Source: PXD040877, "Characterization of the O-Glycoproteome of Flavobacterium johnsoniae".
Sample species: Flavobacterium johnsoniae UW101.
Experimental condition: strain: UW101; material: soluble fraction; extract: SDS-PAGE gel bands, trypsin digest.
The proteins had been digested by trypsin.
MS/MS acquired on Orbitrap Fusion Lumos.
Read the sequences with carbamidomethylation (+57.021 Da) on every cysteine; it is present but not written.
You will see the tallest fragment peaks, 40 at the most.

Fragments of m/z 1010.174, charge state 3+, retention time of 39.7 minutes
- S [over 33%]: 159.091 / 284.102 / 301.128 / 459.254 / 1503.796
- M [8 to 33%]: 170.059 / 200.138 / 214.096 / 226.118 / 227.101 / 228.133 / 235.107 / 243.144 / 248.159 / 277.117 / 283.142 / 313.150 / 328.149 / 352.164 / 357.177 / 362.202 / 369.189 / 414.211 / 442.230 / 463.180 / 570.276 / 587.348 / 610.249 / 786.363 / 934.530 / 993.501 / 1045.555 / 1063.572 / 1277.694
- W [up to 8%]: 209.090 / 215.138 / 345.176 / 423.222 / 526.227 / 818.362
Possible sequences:
* WNIETSYFEINKPETIESFIKPNTK 90%
Molecular formula: C140H210N32O43; Share of listed intensity explained: 80%; From protein: O-succinylhomoserine sulfhydrylase (metZ, A5FJU8); Residues: 125-149; Species: Flavobacterium johnsoniae; Order not fixed by the main ion series: W1-N2, E4-K12, P13-E14, T15-I16, S18-I20, T24-K25
Fragment matches: 159.091 is imm. W, 200.138 is internal NI-28, 209.090 is internal PE-18, 215.138 is internal TI, 227.101 is internal PE, 228.133 is internal NI, 235.107 is internal SF, 243.144 is internal NK, 248.159 is y2, 277.117 is internal FE, 284.102 is b2-17, 301.128 is b2, 313.150 is internal PNT, 328.149 is internal PET, 345.176 is y3-17, 357.177 is internal NIE, 362.202 is y3, 414.211 is b3, 442.230 is y4-17, 459.254 is y4, 526.227 is b4-17, 570.276 is internal PETIE, 587.348 is y5, 934.530 is y8, 1045.555 is y9-18, 1063.572 is y9, 1277.694 is y11, 1503.796 is y13